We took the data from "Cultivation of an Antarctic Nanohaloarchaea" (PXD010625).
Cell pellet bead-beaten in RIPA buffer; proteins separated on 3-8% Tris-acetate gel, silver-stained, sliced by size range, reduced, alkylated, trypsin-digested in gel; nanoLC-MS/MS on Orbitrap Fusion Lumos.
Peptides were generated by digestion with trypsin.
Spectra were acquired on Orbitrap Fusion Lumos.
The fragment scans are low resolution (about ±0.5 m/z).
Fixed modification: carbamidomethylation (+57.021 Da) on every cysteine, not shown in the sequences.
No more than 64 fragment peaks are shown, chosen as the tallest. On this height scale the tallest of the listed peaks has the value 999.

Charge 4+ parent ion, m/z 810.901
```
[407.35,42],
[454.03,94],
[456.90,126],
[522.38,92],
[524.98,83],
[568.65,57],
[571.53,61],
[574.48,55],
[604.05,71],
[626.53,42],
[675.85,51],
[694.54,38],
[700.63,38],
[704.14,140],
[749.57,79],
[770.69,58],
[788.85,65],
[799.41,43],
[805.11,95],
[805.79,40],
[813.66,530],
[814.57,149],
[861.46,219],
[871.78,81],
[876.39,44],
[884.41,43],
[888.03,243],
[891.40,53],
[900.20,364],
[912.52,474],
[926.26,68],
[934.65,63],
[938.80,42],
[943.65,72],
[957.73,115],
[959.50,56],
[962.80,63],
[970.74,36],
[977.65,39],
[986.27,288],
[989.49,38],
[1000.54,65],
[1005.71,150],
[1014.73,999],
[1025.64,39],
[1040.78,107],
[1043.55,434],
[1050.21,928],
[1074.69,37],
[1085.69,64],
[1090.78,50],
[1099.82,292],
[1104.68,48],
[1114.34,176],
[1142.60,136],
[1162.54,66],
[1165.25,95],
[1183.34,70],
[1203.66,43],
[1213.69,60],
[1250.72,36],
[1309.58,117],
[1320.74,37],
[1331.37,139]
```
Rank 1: MARPDIEVMVAGGDGDGYSIGAGHFVHAVRR [90%]
Mods: none
Molecular formula: C139H218N44O42S2
Theoretical neutral mass: 3239.5717 Da
Explained intensity: 65%
Observed mass: 3239.575 Da
Order taken from the database: M1-E7, D16-Y18, S19-I20, G21-R31
Ion assignments: b7++ 407.35; b8++ 456.90; b9++ 522.38; y11++ 604.05; y13++ 704.14; y15-H2O++ 805.11; b7 or y15++ 813.66; y16++ 871.78; y17++ 900.20; b8 912.52; y18++ 957.73; y19++ 986.27; y20-H2O++ 1005.71; y20++ 1014.73; b9 1043.55; y21++ 1050.21; y22++ 1099.82; b10 1142.60; y23++ 1165.25; b11 1213.69; b13-H2O 1309.58